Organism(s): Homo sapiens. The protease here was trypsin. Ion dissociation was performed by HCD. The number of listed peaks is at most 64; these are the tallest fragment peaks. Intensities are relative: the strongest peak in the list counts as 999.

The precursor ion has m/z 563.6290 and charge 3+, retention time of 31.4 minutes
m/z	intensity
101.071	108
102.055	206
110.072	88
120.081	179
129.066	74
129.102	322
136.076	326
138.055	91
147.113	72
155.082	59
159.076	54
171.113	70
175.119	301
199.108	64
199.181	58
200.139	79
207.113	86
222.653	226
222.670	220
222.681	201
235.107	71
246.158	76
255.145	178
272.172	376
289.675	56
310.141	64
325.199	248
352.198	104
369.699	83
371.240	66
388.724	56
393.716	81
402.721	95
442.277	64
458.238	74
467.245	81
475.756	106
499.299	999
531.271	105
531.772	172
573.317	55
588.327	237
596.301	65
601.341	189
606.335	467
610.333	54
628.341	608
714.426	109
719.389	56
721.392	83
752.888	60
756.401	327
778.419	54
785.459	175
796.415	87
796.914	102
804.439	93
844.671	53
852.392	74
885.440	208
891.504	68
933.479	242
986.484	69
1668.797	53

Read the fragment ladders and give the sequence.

The precursor sits at m/z 563.6290 with charge 3+, so the neutral mass is 1687.865 Da.

y ladder, starting at 19.018 for water plus a proton, read from the C-terminus:
y1 175.119: +156.101 = R
y2 272.172: +97.053 = P
y3 371.240: +99.068 = V
y4 442.277: +71.037 = A
y5 499.299: +57.022 = G
y6 628.341: +129.042 = E
y7 756.401: +128.060 = Q
y8 885.440: +129.039 = E
y9 986.484: +101.044 = T
From: last y ion; to: whole peptide (MH+); difference: 702.39 = an unresolved gap

Take a proton (1.007) as the start and read the b series from the N-terminus:
b? 325.199: +324.192 = an unresolved gap
b? 606.335: +281.136 = an unresolved gap
b? 804.439: +198.104 = possibly P + T
b? 933.479: +129.040 = E

From b 606.335, y 986.484 and the neutral mass: 97.06 = P

Result: [324.192][281.136]PTEQEGAVPR, incomplete where a mass is shown.

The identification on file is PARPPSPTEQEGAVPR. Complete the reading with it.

The gap of 324.192 is PAR, calculated 324.191.
The gap of 281.136 is PPS, calculated 281.138.
The whole peptide comes to 1687.864 Da, against 1687.865 measured.

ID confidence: 99%
Fragment matches:
101.07 immonium Q
102.06 immonium E
129.07 internal GA
171.11 internal AV
175.12 y1
199.11 internal PT
255.15 y2-NH3
272.17 y2
325.20 b3
352.20 b7^2
369.70 y7-H2O^2
371.24 y3
393.72 b8-H2O^2
402.72 b8^2
442.28 y4
458.24 b9-H2O^2
467.25 b9^2
499.30 y5
531.27 b10^2
588.33 b6-H2O
606.34 b6
610.33 y6-H2O
628.34 y6
756.40 y7
796.42 y15^2
796.91 y15^2+i
804.44 b8
885.44 y8
933.48 b9
986.48 y9